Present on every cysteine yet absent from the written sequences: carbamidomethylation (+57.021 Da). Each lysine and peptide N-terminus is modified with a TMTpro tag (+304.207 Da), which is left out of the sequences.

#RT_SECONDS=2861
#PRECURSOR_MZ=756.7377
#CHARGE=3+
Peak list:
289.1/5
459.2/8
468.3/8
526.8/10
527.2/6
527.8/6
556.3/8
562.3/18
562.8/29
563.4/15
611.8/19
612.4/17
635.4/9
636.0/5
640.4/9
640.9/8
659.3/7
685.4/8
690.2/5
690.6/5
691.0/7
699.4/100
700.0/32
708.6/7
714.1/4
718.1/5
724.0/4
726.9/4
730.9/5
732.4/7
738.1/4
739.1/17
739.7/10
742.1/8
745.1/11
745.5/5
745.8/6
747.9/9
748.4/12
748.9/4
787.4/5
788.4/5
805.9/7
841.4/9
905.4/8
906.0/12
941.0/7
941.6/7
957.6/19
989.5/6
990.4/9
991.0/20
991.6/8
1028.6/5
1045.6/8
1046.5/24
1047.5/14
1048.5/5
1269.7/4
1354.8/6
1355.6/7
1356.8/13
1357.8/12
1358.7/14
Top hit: HGQAPSVAAVGTTQAEAVNR
Confidence: 0.99
Modified residues: only the fixed ones; Theoretical neutral mass: 2267.1943 Da; Share of listed intensity explained: 27%; Backbone bonds with an ion: 11 of 19; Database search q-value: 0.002; Protein match: Forsythia cell detaching factor protein (KY5_6874c, A0A291QJY9); Protein's organism: Streptomyces formicae; Termini: one end was not made by the enzyme
Explained peaks: 562.8 [b(9)++], 1046.5 [y(10)], 991.0 [b(18)++], 611.8 [b(10)++], 526.8 [b(8)++], 640.4 [b(11)++], 635.4 [y(13)-H2O++], 841.4 [b(15)++], 459.2 [y(4)], 691.0 [b(12)++], 659.3 [y(6)], 941.0 [b(17)++], 732.4 [b(13)-H2O++], 989.5 [y(9)], 787.4 [y(7)], 1028.6 [y(10)-H2O], 289.1 [y(2)], 1269.7 [y(13)-H2O]

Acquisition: Organism of origin: Streptomyces formicae. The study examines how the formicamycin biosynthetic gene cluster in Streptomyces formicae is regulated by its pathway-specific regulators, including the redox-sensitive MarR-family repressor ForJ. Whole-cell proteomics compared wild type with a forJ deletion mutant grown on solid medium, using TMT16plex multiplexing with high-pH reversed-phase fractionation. Recorded for this sample: material: whole-cell biomass; medium: SFM agar; time: 5 days growth. Proteins were proteolysed with trypsin. Setup: Orbitrap Eclipse, CID. Fragments were measured at unit resolution, so match them within 0.5 m/z.